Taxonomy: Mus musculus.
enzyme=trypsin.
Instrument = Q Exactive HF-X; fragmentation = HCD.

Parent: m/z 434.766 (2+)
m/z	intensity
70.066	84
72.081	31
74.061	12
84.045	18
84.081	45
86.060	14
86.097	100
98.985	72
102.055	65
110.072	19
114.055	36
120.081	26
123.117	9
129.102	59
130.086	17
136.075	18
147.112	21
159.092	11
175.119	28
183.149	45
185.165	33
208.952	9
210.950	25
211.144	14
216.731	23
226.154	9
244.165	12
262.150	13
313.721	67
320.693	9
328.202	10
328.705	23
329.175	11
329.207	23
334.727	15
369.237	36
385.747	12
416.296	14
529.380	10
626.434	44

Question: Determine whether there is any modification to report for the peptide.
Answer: Yes, specifically acetylation on the N-terminus.

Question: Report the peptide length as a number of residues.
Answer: Peptide length = 7 residues.

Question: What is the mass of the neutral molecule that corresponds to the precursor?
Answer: 867.517 Da; that is (m/z − 1.00728) times 2.

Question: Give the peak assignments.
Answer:
* 147.112 = y(1)+ +K
* 416.296 = y(3)+ +LR
* 529.380 = y(4)+ +L
* 626.434 = y(5)+ +P
* 313.721 = y(5)++
* 114.055 = b(1)+ +(ac)-A
* 129.102 = y(1)-H2O+
* 130.086 = y(1)-NH3+
* 369.237 = y(6)-H2O++
* 86.060 = a(1)+
* 70.066 = Imm-P
* 84.045 = Imm-E-H2O
* 84.081 = Imm-K-NH3
* 86.097 = Imm-L/I
* 102.055 = Imm-E

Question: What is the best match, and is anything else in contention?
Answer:
* (ac)-AEPLLRK: firm, 99%

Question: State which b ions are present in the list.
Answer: b1.

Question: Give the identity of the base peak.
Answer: The ion Imm-L/I gives the peak at m/z 86.097; it corresponds to the immonium ion of leucine or isoleucine.

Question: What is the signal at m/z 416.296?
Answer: The peak at m/z 416.296 comes from y(3)+, that is, the last 3 residues (LRK), charge 1+.

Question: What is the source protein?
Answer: Rho GTPase-activating protein SYDE1 (Syde1, Q9DBZ9), residues 2 to 8.